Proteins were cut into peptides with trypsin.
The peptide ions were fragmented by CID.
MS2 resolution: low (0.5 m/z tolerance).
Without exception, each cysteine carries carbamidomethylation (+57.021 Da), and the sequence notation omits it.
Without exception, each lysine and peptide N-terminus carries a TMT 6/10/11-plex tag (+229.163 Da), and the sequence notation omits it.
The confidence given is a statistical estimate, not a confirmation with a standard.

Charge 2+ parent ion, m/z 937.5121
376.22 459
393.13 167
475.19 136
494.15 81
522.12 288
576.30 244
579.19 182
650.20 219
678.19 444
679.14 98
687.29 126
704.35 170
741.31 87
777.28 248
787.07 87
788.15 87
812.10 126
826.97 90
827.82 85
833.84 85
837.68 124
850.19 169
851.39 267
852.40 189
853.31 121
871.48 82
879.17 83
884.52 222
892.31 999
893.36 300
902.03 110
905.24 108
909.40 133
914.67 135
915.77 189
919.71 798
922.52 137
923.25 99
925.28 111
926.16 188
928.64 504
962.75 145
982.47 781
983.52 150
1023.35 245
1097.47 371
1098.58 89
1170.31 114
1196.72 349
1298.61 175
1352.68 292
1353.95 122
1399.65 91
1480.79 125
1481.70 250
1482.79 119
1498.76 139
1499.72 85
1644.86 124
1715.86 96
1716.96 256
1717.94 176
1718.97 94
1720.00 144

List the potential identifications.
{"YEGVVDMFQTVK": "99%"}

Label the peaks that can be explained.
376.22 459 y1
393.13 167 b1
475.19 136 y2
494.15 81 a2
522.12 288 b2
576.30 244 y3
579.19 182 b3
650.20 219 a4
678.19 444 b4
679.14 98 b4 M+1
687.29 126 y4-NH3
704.35 170 y4
741.31 87 y11²⁺
777.28 248 b5
787.07 87 ?
788.15 87 ?
812.10 126 ?
826.97 90 ?
827.82 85 ?
833.84 85 ?
837.68 124 ?
850.19 169 ?
851.39 267 y5
852.40 189 y5 M+1
853.31 121 ?
871.48 82 ?
879.17 83 ?
884.52 222 ?
892.31 999 b6
893.36 300 b6 M+1
902.03 110 ?
905.24 108 ?
909.40 133 ?
914.67 135 ?
915.77 189 ?
919.71 798 ?
922.52 137 ?
923.25 99 ?
925.28 111 ?
926.16 188 ?
928.64 504 precursor-H2O²⁺
962.75 145 ?
982.47 781 y6
983.52 150 y6 M+1
1023.35 245 b7
1097.47 371 y7
1098.58 89 y7 M+1
1170.31 114 ?
1196.72 349 y8
1298.61 175 b9
1352.68 292 y10
1353.95 122 ?
1399.65 91 b10
1480.79 125 ?
1481.70 250 y11
1482.79 119 y11 M+1
1498.76 139 b11
1499.72 85 b11 M+1
1644.86 124 ?
1715.86 96 ?
1716.96 256 ?
1717.94 176 ?
1718.97 94 ?
1720.00 144 ?

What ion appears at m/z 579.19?
At m/z 579.19 the ion is b3, which denotes the first 3 residues (YEG), charge 1+.